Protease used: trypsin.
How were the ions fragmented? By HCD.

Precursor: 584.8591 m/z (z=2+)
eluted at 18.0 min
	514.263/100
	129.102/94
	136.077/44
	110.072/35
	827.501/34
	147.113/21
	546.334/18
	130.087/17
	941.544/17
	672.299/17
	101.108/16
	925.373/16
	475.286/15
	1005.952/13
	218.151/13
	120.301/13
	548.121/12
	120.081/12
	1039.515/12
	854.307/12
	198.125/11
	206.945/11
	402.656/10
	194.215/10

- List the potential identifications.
    KVNPAIAGSLAK (0.99)

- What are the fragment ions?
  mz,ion
147.113,y1
218.151,y2
475.286,y5
827.501,y9
941.544,y10
129.102,y1-18
130.087,y1-17
101.108,a1

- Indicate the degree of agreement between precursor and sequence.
  The theoretical value, m/z 584.8561, yields a relative error of +5.2 ppm.

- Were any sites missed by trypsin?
  Missed cleavages: 1; C-terminal to K1.

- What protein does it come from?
  Large ribosomal subunit protein uL30m (MRPL33, P20084), residues 38 to 49.

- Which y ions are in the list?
  y1, y2, y5, y9 and y10.